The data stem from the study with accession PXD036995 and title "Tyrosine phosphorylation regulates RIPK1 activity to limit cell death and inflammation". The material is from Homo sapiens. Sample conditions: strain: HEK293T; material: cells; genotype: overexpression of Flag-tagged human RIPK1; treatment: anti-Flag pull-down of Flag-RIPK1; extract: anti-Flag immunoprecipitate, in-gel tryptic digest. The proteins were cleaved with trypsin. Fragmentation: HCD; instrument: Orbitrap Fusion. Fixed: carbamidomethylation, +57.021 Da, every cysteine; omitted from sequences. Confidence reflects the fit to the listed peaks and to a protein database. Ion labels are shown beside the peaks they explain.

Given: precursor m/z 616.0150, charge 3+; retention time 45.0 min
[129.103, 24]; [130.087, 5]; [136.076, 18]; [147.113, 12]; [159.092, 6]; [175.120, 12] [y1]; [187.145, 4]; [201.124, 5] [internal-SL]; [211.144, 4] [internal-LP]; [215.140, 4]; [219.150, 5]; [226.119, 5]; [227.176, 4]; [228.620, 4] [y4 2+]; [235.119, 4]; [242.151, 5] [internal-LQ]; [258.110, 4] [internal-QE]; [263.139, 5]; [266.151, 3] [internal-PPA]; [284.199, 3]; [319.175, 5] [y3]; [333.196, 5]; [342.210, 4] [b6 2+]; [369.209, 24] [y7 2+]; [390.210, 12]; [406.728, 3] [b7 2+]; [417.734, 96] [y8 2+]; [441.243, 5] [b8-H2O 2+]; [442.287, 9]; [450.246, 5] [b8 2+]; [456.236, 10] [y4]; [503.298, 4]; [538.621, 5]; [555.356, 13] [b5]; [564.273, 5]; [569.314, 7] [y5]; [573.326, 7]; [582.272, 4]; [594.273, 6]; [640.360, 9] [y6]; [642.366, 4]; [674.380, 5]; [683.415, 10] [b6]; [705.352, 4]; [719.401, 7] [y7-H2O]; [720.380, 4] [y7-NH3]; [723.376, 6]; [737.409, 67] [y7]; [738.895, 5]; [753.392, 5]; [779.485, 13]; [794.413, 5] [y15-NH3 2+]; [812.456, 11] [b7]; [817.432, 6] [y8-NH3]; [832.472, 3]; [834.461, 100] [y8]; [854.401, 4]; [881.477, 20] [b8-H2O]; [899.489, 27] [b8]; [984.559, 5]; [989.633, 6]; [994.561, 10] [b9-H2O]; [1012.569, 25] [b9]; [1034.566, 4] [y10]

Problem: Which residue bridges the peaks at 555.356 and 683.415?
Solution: The residue matching the gap of 128.059 is glutamine (Q), residue mass 128.059.

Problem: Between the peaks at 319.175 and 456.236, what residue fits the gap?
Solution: The step is 137.061; histidine (H) has residue mass 137.059 and matches it.

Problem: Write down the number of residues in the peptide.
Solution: It has 17 residues.

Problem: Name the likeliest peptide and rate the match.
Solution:
#1 KLEALQESLPPALHGSR	0.99